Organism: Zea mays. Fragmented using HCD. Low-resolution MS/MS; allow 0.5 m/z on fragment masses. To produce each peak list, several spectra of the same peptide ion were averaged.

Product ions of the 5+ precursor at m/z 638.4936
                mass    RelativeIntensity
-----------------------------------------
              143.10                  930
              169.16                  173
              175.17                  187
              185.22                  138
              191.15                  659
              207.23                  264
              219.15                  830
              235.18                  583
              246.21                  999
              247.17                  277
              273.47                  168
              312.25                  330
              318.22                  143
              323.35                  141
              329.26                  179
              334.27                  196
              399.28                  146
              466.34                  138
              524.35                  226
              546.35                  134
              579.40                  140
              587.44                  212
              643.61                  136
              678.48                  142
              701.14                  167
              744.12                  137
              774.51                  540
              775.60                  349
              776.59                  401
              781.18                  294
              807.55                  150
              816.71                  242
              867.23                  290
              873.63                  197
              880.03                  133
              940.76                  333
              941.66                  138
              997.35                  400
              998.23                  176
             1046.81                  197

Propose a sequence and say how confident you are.
- SMVFSPVDPHVLFTAC(cam)DDC(cam)HVHIYDAR - 99%

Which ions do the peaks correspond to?
* 175.17 = y1
* 191.15 = a2
* 219.15 = b2
* 246.21 = y2
* 318.22 = b3
* 524.35 = y4
* 643.61 = y10^2
* 701.14 = y11^2
* 744.12 = y18^3
* 774.51 = y6
* 775.60 = y6+i
* 781.18 = y12^2
* 807.55 = y13-H2O^2
* 816.71 = y13^2
* 867.23 = y14^2
* 873.63 = y7
* 880.03 = y22^3
* 940.76 = y15^2
* 997.35 = y16^2
* 1046.81 = y17^2

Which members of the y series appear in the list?
y1, y2, y4, y6, y7, y10, y11, y12, y13, y14, y15, y16, y17, y18 and y22.

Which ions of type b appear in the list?
b2 and b3.

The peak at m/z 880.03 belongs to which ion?
m/z 880.03 is assigned as y22^3, that is, the last 22 residues (PVDPHVLFTACDDCHVHIYDAR), charge 3+.